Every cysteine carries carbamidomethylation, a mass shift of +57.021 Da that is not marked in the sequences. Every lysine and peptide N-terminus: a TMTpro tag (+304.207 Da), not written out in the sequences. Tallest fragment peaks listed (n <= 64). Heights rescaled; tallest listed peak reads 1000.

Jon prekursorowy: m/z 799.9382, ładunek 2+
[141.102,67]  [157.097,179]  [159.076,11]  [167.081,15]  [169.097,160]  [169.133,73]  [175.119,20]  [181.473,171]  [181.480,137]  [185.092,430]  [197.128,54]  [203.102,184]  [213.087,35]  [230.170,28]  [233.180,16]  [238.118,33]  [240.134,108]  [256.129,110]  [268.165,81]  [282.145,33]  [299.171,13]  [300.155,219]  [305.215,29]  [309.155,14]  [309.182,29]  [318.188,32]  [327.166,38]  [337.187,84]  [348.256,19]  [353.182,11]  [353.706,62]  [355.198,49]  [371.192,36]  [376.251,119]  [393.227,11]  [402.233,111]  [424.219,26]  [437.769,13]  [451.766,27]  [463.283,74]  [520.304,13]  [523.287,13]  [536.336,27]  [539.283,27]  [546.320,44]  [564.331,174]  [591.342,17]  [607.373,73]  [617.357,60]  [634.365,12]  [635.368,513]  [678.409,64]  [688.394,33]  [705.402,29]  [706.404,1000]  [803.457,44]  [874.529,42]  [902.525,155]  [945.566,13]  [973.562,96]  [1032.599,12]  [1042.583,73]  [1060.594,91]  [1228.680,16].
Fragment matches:
141.10	AP-CO internal
159.08	AS internal
169.10	AP internal
169.13	PV-CO internal
185.09	y2-H2O+
197.13	PV internal
203.10	y2+
238.12	ASP-H2O internal
240.13	AAP internal
256.13	ASP internal
268.17	APV internal
282.15	y3-H2O+
300.16	y3+
305.22	intact tag
327.17	ASPA internal
337.19	PAAP internal
348.26	a1+
353.18	y4-H2O+
355.20	PVAS internal
371.19	y4+
376.25	b1+
424.22	y5-H2O+
463.28	b2+
523.29	PVASPA internal
536.34	a3+
539.28	y6+
546.32	b3-H2O+
564.33	b3+
607.37	a4+
617.36	b4-H2O+
635.37	b4+
678.41	a5+
688.39	b5-H2O+
706.40	b5+
803.46	b6+
874.53	a7+
902.53	b7+
945.57	a8+
973.56	b8+
1032.60	a9+
1042.58	b9-H2O+
1060.59	b9+
1228.68	b11+
Possible peptides: {"ASTAAPVASPAAPSP": "99%"}
Modified residues: only the fixed ones | Chemical formula: C64[13C]7H116N16[15N]2O23 | Calculated mass: 1597.8636 Da | Precursor error: -1.1 ppm | Bonds covered: 12 of 14 | Taxon: Mus musculus | Termini: one end was not made by the enzyme

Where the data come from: Species in the dataset: Homo sapiens and Mus musculus. Conditions of this sample: run type: fraction series; material: hippocampus; tmt channels: wild type and Crbn knockout mice (4 each); fraction: 4. The protein sample was treated with trypsin for digestion. The measurements used Orbitrap Eclipse as the mass spectrometer and HCD for fragmentation.